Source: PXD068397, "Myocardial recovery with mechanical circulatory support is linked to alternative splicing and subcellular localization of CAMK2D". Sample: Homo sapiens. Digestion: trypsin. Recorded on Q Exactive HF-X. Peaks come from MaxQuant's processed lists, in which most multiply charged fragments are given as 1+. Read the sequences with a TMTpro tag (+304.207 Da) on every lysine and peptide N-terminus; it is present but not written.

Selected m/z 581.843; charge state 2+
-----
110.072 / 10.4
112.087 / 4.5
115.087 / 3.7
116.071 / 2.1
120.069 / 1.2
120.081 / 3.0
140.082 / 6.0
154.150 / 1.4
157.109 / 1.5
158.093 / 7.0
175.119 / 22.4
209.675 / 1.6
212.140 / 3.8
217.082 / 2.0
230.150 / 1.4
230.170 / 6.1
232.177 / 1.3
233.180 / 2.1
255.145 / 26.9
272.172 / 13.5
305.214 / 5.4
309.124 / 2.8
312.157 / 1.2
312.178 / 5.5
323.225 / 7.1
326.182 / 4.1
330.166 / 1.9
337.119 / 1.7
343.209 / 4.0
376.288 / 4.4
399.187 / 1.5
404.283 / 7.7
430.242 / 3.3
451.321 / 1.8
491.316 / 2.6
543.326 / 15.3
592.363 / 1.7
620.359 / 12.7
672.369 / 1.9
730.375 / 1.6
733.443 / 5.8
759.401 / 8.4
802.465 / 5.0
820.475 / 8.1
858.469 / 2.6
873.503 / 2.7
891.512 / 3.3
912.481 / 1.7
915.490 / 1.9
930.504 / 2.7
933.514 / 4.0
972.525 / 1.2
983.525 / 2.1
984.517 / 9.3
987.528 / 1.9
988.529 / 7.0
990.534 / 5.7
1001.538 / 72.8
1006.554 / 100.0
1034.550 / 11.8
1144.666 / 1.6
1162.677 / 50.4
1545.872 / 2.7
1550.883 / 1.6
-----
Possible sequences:
1) VSELSAPR: 99%
Modified residues: only the fixed ones | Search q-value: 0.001 | Organism: Homo sapiens
What each peak is:
-----
110.072 / 10.4 <?>
112.087 / 4.5 <imm R-NH3>
115.087 / 3.7 <?>
116.071 / 2.1 <?>
120.069 / 1.2 <?>
120.081 / 3.0 <?>
140.082 / 6.0 <?>
154.150 / 1.4 <?>
157.109 / 1.5 <y1-H2O+>
158.093 / 7.0 <y1-NH3+>
175.119 / 22.4 <y1+>
209.675 / 1.6 <?>
212.140 / 3.8 <?>
217.082 / 2.0 <?>
230.150 / 1.4 <?>
230.170 / 6.1 <?>
232.177 / 1.3 <?>
233.180 / 2.1 <?>
255.145 / 26.9 <y2-NH3+>
272.172 / 13.5 <y2+>
305.214 / 5.4 <intact tag>
309.124 / 2.8 <?>
312.157 / 1.2 <internal SEL-H2O>
312.178 / 5.5 <?>
323.225 / 7.1 <?>
326.182 / 4.1 <y3-NH3+>
330.166 / 1.9 <internal SEL>
337.119 / 1.7 <?>
343.209 / 4.0 <y3+>
376.288 / 4.4 <a1+>
399.187 / 1.5 <?>
404.283 / 7.7 <b1+>
430.242 / 3.3 <y4+>
451.321 / 1.8 <?>
491.316 / 2.6 <b2+>
543.326 / 15.3 <y5+>
592.363 / 1.7 <a3+>
620.359 / 12.7 <b3+>
672.369 / 1.9 <y6+>
730.375 / 1.6 <?>
733.443 / 5.8 <b4+>
759.401 / 8.4 <y7+>
802.465 / 5.0 <b5-H2O+>
820.475 / 8.1 <b5+>
858.469 / 2.6 <?>
873.503 / 2.7 <b6-H2O+>
891.512 / 3.3 <b6+>
912.481 / 1.7 <?>
915.490 / 1.9 <?>
930.504 / 2.7 <?>
933.514 / 4.0 <?>
972.525 / 1.2 <?>
983.525 / 2.1 <?>
984.517 / 9.3 <?>
987.528 / 1.9 <?>
988.529 / 7.0 <?>
990.534 / 5.7 <?>
1001.538 / 72.8 <?>
1006.554 / 100.0 <?>
1034.550 / 11.8 <?>
1144.666 / 1.6 <?>
1162.677 / 50.4 <prec+>
1545.872 / 2.7 <?>
1550.883 / 1.6 <?>
-----